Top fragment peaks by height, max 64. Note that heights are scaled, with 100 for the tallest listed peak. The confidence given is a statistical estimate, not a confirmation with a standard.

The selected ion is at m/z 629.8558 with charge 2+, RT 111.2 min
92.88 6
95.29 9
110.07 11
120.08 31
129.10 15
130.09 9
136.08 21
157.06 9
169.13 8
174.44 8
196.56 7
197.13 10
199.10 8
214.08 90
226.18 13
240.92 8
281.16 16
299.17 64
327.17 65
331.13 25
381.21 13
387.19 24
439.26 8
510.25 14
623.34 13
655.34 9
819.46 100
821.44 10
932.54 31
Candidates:
1. [+27.9949]-QGLLPVLESFK: highly likely
Theoretical neutral mass: 1257.6969 Da
Error: +0.1 ppm
Intensity explained: 73%
Backbone bonds with an ion: 7 of 10
Source protein: Apolipoprotein A-I (APOA1, P02647)
Protein positions: 240-250
Species: Homo sapiens
Residues the ladder does not order: P5-V6, S9-K11
Fragment ions:
92.88 6 ?
95.29 9 ?
110.07 11 ?
120.08 31 imm(F)
129.10 15 y1-18
130.09 9 y1-17
136.08 21 ?
157.06 9 b1
169.13 8 int. PV-28
174.44 8 ?
196.56 7 ?
197.13 10 int. PV
199.10 8 ?
214.08 90 b2
226.18 13 ?
240.92 8 ?
281.16 16 ?
299.17 64 a3
327.17 65 b3
331.13 25 ?
381.21 13 y3
387.19 24 ?
439.26 8 int. PVLE
510.25 14 y4
623.34 13 y5
655.34 9 ?
819.46 100 y7
821.44 10 ?
932.54 31 y8

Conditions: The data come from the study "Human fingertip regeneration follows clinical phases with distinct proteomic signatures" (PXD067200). This one is from Homo sapiens. Experimental condition: material: wound fluid; clinical group: fingertip amputation wound; treatment: silicone finger cap. The digestion used trypsin. The experiment used Q Exactive HF as its mass spectrometer.